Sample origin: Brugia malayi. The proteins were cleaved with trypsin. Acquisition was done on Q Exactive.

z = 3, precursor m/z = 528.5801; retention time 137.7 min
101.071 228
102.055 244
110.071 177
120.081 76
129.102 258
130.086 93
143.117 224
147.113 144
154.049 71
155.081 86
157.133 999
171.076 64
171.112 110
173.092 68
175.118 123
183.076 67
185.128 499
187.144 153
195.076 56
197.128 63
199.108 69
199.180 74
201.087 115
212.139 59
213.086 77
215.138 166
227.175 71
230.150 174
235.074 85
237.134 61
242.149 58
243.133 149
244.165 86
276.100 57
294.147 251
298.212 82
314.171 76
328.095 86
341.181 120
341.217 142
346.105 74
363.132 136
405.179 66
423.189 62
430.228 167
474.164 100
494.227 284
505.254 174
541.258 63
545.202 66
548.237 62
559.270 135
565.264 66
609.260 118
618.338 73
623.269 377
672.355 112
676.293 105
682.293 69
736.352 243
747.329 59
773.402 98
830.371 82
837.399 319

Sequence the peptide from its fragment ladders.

A neutral mass of 1582.718 Da follows from the precursor at m/z 528.5801 with charge 3+.

In the y series, reading runs from the C-terminus and begins at water plus a proton (19.018):
y1 147.113: +128.095 = K
y2 294.147: +147.034 = M(+15.99)
y3 423.189: +129.042 = E
y4 494.227: +71.038 = A
y5 623.269: +129.042 = E
y6 736.352: +113.083 = L/I
y7 837.399: +101.047 = T
Whole peptide (MH+) minus the last y ion: 746.33 = an unresolved gap

From a start of one proton (1.007), the b ions read from the N-terminal end:
b2 185.128: +184.121 = maybe A + L/I; order not shown
b3 314.171: +129.043 = E
b5 548.237: +234.066 = maybe M(+15.99) + S; order not shown
b6 676.293: +128.056 = Q
b7 747.329: +71.036 = A

Sequence with mass gaps: {184.121}E{234.066}QATLEAEM(+15.99)K. Leu and Ile weigh the same, so both are written L.

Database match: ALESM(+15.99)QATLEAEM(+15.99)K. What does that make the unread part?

184.121 Da is AL, whose residues add up to 184.121.
234.066 Da is SM(+15.99), whose residues add up to 234.067.
Total: 1582.722 Da calculated, 1582.718 Da from the precursor.

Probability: 99%
What each peak is: 101.071: imm. Q | 102.055: imm. E | 129.102: y1-H2O | 130.086: y1-NH3 | 147.113: y1 | 155.081: internal AT-H2O | 157.133: a2 | 173.092: internal AT | 183.076: internal EA-H2O | 185.128: b2 | 187.144: internal TL-CO | 197.128: internal TL-H2O | 201.087: internal EA | 215.138: internal TL | 230.150: y2-CH4SO | 235.074: internal SM(+15.99) | 243.133: internal LE | 276.100: internal M(+15.99)Q | 294.147: y2 | 314.171: b3 | 363.132: internal SM(+15.99)Q | 405.179: y3-H2O | 423.189: y3 | 430.228: y4-CH4SO | 494.227: y4 | 548.237: b5 | 559.270: y5-CH4SO | 623.269: y5 | 672.355: y6-CH4SO | 676.293: b6 | 736.352: y6 | 747.329: b7 | 773.402: y7-CH4SO | 830.371: b8-H2O | 837.399: y7